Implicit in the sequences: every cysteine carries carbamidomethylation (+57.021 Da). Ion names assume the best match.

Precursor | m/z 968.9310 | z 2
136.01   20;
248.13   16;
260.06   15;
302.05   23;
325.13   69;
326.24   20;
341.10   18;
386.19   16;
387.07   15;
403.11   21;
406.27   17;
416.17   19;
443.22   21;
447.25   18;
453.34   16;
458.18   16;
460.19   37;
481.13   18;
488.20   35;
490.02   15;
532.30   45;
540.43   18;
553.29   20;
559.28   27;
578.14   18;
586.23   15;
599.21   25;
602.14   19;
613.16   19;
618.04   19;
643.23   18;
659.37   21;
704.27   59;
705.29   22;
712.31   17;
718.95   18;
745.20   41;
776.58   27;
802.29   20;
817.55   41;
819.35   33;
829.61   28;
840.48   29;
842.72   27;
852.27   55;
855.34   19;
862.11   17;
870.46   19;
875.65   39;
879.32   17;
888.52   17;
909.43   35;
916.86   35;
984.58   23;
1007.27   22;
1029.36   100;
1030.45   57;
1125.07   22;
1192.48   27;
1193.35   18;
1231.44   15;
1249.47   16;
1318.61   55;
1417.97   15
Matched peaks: Imm-Y 136.01, b3 325.13, a4 460.19, b4 488.20, y4 532.30, b5-NH3 599.21, y6 704.27, y6 13C 705.29, b6 745.20, y7-NH3 802.29, y7 819.35, y9 1029.36, y9 13C 1030.45, y10 1192.48, y10 13C 1193.35
Interpretation: (pyro)-QVNYQEYPIDGDDIER
Est. probability: 0.90
Calculated monoisotopic mass: 1935.8487 Da
Matched intensity: 36%
Cleavages seen: 7 of 15

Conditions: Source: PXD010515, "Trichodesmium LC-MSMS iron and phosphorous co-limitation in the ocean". The sample originates from Trichodesmium erythraeum IMS101. Protein digestion was performed with trypsin. Instrument: Orbitrap Fusion. Low-resolution MS/MS; allow 0.5 m/z on fragment masses.